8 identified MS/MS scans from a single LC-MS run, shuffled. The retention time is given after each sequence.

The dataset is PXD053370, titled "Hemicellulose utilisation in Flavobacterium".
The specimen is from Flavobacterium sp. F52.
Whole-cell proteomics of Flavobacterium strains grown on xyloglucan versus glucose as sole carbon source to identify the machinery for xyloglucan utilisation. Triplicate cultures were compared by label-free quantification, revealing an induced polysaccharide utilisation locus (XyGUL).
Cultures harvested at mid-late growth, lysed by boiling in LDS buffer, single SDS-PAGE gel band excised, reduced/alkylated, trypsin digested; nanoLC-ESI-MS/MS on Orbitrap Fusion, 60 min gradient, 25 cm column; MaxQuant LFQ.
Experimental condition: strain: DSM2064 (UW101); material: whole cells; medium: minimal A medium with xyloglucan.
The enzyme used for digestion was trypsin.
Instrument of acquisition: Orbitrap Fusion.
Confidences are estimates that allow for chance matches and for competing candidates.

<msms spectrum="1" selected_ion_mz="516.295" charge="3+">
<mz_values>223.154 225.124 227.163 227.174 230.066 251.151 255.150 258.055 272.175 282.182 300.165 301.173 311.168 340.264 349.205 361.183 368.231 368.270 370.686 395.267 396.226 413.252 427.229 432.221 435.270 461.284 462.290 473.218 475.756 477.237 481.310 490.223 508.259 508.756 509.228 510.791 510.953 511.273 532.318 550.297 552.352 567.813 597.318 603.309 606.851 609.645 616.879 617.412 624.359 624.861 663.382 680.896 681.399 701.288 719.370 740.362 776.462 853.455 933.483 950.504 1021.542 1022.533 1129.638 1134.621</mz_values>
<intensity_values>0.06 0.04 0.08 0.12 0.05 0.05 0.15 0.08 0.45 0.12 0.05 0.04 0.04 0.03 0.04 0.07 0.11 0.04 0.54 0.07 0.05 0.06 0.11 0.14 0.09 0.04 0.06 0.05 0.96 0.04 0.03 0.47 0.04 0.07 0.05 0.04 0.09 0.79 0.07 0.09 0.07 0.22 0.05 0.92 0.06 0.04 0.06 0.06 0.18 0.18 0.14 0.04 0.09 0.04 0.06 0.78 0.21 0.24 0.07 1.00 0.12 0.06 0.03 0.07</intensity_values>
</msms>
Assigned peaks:
ion	m/z
int. IH-CO	223.154
int. LL	227.174
int. IH	251.151
a2	272.175
int. LAP	282.182
b2	300.165
y3	361.183
y6^2	370.686
int. LLAP	395.267
b3	413.252
y7^2	427.229
int. PIHL	461.284
y8^2	475.756
y4	490.223
y9^2	511.273
y10^2	567.813
y5	603.309
y11^2	624.359
y11^2+i	624.861
y12^2	680.896
int. PIHLEE	719.370
y6	740.362
y7	853.455
y8-NH3	933.483
y8	950.504
y9	1021.542
y10	1134.621
Peptide matches:
#1 WLLLAPIHLEEGR [high]
tR = 41.8 min

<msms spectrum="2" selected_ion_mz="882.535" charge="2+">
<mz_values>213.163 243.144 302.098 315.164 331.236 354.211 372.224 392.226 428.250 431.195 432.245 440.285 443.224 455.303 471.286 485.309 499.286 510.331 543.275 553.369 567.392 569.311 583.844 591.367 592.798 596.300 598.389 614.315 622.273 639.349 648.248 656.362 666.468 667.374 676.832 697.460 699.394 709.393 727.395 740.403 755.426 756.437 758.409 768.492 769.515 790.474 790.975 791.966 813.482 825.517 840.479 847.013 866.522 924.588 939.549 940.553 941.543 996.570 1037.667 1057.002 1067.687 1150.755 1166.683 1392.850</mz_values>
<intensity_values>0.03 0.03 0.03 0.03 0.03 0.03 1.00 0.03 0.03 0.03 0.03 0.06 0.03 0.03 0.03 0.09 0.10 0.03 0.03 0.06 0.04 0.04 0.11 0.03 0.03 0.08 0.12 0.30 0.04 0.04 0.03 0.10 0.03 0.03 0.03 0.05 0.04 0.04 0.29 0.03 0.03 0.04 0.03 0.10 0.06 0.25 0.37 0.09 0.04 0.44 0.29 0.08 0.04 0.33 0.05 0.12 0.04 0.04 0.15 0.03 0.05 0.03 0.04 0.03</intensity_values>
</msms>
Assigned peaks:
ion	m/z
int. DAD	302.098
int. KDA	315.164
y4-H2O	354.211
y4	372.224
b4	428.250
y5	485.309
b5	499.286
b12^2	583.844
b6-H2O	596.300
y6	598.389
b6	614.315
y7	697.460
b7-H2O	709.393
b7	727.395
y8	768.492
y16^2	790.474
y16^2+i	790.975
y9	825.517
b8	840.479
y17^2	847.013
y10	924.588
b9	939.549
b10	996.570
y11	1037.667
y12	1150.755
b12	1166.683
b14	1392.850
Peptide matches:
#1 AIKDADLIVGAVLIPGAK [high]
tR = 40.6 min

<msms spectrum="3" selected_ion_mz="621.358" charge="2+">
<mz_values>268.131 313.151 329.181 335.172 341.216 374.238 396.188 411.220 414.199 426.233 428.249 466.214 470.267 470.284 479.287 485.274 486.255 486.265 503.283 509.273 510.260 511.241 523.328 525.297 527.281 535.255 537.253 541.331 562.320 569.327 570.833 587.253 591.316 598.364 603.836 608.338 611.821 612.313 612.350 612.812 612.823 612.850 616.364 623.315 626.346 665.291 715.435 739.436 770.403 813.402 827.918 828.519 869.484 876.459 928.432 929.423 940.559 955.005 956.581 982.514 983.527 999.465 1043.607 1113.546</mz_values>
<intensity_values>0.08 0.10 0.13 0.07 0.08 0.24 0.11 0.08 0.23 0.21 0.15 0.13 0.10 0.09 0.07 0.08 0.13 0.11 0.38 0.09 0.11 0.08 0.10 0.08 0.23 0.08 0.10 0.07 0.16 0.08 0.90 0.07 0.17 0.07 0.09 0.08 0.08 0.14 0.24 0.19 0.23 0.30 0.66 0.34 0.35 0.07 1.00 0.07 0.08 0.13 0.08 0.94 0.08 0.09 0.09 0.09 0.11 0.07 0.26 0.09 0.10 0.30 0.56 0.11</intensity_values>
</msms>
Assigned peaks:
ion	m/z
b3-H2O	268.131
int. PSQ	313.151
int. SQL	329.181
int. QLV	341.216
y3	374.238
b4-H2O	396.188
b4	414.199
int. PSQL	426.233
y8-NH3^2	470.284
y4-H2O	485.274
y4-NH3	486.255
y4	503.283
b5-H2O	509.273
b5-NH3	510.260
b5	527.281
y10-NH3^2	562.320
y10^2	570.833
y5-H2O	598.364
b6-H2O	608.338
precursor-H2O^2	612.350
precursor-NH3^2	612.850
y5	616.364
b6	626.346
y6	715.435
b7	739.436
y7	828.519
y8	956.581
b9	982.514
y9	1043.607
Peptide matches:
#1 TPSQLVLENIK [high]
Likely interfering peptide: KIADYIAMGMK, 2+, precursor 620.83. Ions: y3 335.172, b4 428.249, y4 466.214, y5 537.253, b5 591.316, y7 813.402, y9 999.465
tR = 31.6 min

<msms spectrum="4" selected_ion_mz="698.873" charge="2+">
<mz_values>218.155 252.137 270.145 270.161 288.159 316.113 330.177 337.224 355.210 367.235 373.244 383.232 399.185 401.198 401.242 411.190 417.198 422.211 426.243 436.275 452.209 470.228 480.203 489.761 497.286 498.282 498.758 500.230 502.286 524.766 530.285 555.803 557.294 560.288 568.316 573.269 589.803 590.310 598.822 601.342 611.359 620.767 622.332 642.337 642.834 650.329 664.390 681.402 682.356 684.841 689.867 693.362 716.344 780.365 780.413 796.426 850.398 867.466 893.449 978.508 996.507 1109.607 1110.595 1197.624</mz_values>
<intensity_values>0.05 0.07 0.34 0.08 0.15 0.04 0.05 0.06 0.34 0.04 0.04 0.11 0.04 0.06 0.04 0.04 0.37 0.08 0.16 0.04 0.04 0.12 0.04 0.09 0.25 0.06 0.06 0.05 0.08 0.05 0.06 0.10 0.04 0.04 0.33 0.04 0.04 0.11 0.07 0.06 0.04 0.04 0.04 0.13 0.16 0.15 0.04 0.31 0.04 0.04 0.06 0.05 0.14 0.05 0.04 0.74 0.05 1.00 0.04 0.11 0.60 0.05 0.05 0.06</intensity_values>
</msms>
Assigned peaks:
ion	m/z
b3-H2O	270.145
b3	288.159
int. EAD	316.113
y3	355.210
a4	373.244
b4-H2O	383.232
b4	401.242
int. SSLE	417.198
y4	426.243
y10-H2O^2	489.761
y5	497.286
y10^2	498.758
a5	502.286
b5	530.285
y6	568.316
y12-H2O^2	589.803
b12^2	590.310
y12^2	598.822
y13^2	642.337
y13^2+i	642.834
y7-NH3	664.390
y7	681.402
precursor-H2O^2	689.867
b7	716.344
y8	796.426
y9	867.466
y10-H2O	978.508
y10	996.507
y11	1109.607
Peptide matches:
#1 ISSLEADLAAAHAK [high]
tR = 26.7 min

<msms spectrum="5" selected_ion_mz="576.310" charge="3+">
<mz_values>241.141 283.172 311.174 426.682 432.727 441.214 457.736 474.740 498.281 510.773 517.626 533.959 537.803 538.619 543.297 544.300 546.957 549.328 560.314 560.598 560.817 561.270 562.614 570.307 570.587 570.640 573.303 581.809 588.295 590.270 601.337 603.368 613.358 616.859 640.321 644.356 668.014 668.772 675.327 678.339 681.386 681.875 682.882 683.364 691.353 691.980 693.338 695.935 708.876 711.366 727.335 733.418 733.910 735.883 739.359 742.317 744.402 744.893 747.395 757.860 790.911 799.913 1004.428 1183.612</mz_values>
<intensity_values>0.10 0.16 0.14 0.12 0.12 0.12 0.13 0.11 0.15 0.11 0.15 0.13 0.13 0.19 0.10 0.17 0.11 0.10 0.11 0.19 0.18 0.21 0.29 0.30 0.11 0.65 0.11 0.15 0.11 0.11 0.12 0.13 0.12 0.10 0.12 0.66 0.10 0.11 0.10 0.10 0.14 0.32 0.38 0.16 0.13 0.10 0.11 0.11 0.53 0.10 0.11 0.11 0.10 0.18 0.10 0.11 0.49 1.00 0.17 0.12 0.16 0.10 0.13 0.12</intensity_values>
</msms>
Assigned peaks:
ion	m/z
a3	283.172
b3	311.174
y8-NH3^2	457.736
y9^2	544.300
b10^2	560.817
precursor-H2O^3	570.307
precursor-NH3^3	570.640
b6	640.321
y11^2	644.356
b12^2	681.875
y12^2	708.876
y13-NH3^2	735.883
y13^2	744.402
b13^2	747.395
b14^2	790.911
Peptide matches:
#1 (pyro)-QKAESLRPQVLEMSK [high]
tR = 21.0 min

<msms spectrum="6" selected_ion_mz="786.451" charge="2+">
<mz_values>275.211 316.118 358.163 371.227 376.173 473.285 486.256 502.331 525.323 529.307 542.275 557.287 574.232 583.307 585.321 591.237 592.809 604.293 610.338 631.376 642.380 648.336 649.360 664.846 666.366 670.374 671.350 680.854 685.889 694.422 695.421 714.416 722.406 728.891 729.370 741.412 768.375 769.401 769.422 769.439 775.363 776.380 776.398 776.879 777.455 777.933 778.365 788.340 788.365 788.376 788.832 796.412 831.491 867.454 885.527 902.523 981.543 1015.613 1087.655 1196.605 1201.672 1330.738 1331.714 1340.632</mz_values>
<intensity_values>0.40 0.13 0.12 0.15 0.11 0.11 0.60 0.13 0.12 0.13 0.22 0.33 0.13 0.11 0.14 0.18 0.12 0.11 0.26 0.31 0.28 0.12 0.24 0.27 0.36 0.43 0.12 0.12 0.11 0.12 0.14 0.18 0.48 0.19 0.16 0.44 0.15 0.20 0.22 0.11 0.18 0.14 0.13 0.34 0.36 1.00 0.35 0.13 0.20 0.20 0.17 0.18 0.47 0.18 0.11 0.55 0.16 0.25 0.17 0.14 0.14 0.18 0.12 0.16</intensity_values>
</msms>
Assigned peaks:
ion	m/z
y2	275.211
int. IED	358.163
b3	371.227
b4	486.256
y4	502.331
b5	557.287
b11^2	592.809
y5	631.376
a6	642.380
b12^2	649.360
b6	670.374
y13^2	722.406
b7	741.412
precursor-H2O^2	777.455
precursor-NH3^2	777.933
y7	831.491
y8	902.523
y9	1015.613
y11	1201.672
y12	1330.738
Peptide matches:
#1 KIEDAIASLENIKK [high]
Likely interfering peptide: NPYSEIAWHQLGR, 2+, precursor 785.89. Ions: y4 473.285, b5 591.237, y5 610.338, b7 775.363, y7 867.454
tR = 31.2 min

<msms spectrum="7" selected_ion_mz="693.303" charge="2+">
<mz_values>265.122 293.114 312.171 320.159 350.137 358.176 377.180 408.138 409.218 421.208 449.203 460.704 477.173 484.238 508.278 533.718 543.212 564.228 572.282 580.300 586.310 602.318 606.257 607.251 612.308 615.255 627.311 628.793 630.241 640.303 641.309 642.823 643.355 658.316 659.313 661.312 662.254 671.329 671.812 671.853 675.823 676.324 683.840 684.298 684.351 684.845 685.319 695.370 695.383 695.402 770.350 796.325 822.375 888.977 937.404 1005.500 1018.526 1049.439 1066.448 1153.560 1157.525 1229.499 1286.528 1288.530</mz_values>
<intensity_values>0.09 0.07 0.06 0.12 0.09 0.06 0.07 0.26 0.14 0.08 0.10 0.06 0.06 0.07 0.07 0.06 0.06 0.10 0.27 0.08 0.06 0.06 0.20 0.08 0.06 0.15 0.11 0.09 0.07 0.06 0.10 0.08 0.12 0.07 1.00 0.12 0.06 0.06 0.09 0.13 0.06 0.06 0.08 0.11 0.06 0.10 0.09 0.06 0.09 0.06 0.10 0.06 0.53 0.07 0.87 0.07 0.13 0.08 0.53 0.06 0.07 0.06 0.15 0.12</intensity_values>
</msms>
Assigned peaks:
ion	m/z
int. YE	293.114
b3	320.159
int. YED	408.138
y3	409.218
a4	421.208
b4	449.203
y8^2	533.718
b5	564.228
y4	572.282
y9-H2O^2	606.257
y9^2	615.255
y5-H2O	641.309
y5	659.313
precursor-H2O^2	684.298
b7-H2O	796.325
y6	822.375
y7	937.404
y8	1066.448
y9	1229.499
y10	1286.528
Peptide matches:
#1 VGYEDYSYFSR [high]
tR = 30.7 min

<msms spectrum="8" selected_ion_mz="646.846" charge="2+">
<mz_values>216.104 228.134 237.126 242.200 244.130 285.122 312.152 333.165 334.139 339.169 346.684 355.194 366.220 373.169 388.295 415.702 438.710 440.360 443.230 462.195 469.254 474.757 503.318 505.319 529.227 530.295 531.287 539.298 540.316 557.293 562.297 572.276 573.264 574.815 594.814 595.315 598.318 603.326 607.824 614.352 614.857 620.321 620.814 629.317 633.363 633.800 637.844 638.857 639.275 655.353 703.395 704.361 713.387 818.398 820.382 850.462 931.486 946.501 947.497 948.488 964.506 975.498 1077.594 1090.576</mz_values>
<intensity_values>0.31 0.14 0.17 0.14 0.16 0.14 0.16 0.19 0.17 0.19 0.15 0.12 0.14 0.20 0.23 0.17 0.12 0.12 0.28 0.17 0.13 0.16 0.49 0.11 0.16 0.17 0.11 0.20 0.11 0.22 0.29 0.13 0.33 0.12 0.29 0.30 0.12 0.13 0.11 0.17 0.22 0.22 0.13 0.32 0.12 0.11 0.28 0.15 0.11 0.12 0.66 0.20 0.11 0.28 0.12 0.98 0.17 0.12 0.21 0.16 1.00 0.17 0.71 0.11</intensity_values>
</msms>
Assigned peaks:
ion	m/z
int. LN	228.134
int. DK	244.130
b3-NH3	312.152
int. EDK	373.169
y3	388.295
b4	443.230
int. NFAE	462.195
y4	503.318
y9-H2O^2	530.295
y9^2	539.298
b5-H2O	572.276
b5-NH3	573.264
y10-NH3^2	594.814
y10-NH3^2+i	595.315
y10^2	603.326
y5-H2O	614.352
precursor-H2O^2	637.844
y6	703.395
y7	850.462
y8-H2O	946.501
y8	964.506
y9	1077.594
Peptide matches:
#1 SQLNFAEDKIK [high]
tR = 22.6 min